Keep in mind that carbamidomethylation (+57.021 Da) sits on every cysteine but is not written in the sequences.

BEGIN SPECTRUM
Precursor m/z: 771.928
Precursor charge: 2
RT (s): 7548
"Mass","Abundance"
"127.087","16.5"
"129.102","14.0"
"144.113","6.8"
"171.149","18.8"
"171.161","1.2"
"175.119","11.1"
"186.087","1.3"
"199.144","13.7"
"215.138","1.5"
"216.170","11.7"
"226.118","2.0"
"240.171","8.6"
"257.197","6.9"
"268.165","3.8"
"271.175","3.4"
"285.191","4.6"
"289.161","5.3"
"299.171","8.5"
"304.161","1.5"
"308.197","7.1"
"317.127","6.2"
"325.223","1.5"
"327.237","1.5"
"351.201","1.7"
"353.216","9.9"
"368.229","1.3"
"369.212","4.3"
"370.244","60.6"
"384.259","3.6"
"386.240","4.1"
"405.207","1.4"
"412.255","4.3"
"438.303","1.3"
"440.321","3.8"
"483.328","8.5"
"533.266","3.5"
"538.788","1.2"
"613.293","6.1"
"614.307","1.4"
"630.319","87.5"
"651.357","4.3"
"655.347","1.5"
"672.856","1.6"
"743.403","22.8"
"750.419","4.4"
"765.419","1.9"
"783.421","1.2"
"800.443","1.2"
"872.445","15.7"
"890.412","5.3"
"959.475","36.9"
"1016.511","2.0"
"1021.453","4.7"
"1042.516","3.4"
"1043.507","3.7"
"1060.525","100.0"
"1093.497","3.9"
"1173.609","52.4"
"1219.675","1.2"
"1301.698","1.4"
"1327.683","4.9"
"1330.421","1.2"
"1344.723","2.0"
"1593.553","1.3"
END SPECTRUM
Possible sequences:
#1 (+43.01)-VVKITSEIPQTER (prob. 0.95)
PTMs: carbamylation on the N-terminus; Elemental formula: C66H115N19O23; Protein: SAP domain-containing ribonucleoprotein (SARNP, P82979); Location: 90-102; Neutral mass: 1541.841 Da; Order taken from the database: V1-V2
Ions assigned:
  175.119 y1+
  215.138 internal-IT
  226.118 internal-PQ
  304.161 y2+
  353.216 b3-NH3+
  370.244 b3+
  405.207 y3+
  483.328 b4+
  533.266 y4+
  613.293 y5-NH3+
  630.319 y5+
  651.357 y11++
  743.403 y6+
  783.421 b7-NH3+
  800.443 b7+
  872.445 y7+
  959.475 y8+
  1042.516 y9-H2O+
  1043.507 y9-NH3+
  1060.525 y9+
  1173.609 y10+
  1301.698 y11+

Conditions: This sample is of Homo sapiens origin. Conditions of this sample: strain: LoVo. The digesting enzyme was trypsin. Note that fragmentation was by HCD.